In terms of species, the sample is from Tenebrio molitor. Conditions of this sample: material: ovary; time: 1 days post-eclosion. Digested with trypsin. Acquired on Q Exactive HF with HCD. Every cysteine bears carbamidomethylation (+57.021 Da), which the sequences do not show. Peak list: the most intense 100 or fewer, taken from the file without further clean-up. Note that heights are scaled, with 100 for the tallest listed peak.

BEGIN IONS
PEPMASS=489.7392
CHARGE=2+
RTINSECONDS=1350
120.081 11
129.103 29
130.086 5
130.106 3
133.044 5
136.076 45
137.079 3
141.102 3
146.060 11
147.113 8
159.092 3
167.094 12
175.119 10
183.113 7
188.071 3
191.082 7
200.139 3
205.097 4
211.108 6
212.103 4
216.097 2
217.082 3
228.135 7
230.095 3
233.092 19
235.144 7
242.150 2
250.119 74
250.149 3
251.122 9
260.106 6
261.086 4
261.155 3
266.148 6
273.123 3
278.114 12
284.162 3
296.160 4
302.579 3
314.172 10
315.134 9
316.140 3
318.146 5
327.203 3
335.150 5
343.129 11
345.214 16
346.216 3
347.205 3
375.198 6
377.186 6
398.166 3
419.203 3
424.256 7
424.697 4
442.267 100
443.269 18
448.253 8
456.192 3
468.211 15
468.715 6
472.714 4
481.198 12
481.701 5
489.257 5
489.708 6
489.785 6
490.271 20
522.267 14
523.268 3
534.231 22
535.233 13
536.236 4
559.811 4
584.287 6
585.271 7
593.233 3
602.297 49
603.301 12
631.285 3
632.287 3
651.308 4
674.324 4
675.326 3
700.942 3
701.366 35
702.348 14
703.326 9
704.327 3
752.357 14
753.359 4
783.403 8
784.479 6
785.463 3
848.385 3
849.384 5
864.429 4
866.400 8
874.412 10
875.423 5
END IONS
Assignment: NYVCPPTK [firm, 99%]
Modifications: only the fixed ones | Formula: C43H67N11O13S | Precursor mass error: -0.2 ppm | From protein: Uncharacterized protein (GEV33_007796, A0A8J6HHZ0) | Protein positions: 57-64
Annotation: 442.267: y4 | 250.119: a2 | 602.297: y5 | 136.076: Y immonium | 701.366: y6 | 129.103: y1-H2O | 443.269: y4 iso1 | 345.214: y3 | 278.114: b2 | 603.301: y5 iso1 | 251.122: a2 iso1 | 147.113: y1 | 424.256: y4-H2O | 585.271: y5-NH3 | 584.287: y5-H2O | 377.186: b3 | 260.106: b2-H2O | 130.086: y1-NH3 | 133.044: C(cam) immonium | 296.160: internal-PPT | 864.429: y7 | 261.086: b2-NH3 | 137.079: Y immonium iso1 | 456.192: internal-CPPT | 346.216: y3 iso1 | 130.106: y1-H2O iso1 | 327.203: y3-H2O